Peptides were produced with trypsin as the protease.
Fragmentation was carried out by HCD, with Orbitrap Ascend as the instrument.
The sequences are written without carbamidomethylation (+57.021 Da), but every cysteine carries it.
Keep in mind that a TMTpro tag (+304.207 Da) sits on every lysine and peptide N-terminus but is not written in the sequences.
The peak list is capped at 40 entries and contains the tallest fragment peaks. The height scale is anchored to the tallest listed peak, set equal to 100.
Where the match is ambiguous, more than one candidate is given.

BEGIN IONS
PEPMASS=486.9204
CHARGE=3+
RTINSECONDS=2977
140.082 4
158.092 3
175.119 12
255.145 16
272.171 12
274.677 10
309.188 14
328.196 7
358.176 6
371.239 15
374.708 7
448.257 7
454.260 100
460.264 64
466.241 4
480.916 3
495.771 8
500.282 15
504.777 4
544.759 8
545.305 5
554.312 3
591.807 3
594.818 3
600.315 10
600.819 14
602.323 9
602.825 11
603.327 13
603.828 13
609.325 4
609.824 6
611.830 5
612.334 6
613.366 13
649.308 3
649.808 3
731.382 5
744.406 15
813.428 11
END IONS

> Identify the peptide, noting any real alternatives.
1. SRS[Phospho]MLEVPR [98%]

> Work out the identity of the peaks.
158.092 y(1)-NH3, 175.119 y(1), 255.145 y(2)-NH3, 272.171 y(2), 274.677 b(2)++, 309.188 b(3)-H3PO4++, 358.176 b(3)++, 371.239 y(3), 374.708 b(4)-H3PO4++, 454.260 precursor-H3PO4+++, 480.916 precursor-H2O+++, 495.771 b(6)-H3PO4++, 500.282 y(4), 544.759 b(6)++, 545.305 b(7)-H3PO4++, 613.366 y(5), 744.406 y(6), 813.428 y(7)-H3PO4

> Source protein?
Pleckstrin homology domain-containing family A member 7 (PLEKHA7, Q6IQ23), residues 554 to 562.

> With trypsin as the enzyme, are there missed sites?
Cleavage was missed after R2, for a total of 1.

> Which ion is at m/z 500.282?
For m/z 500.282, the assignment is y(4): the last 4 residues (EVPR), charge 1+.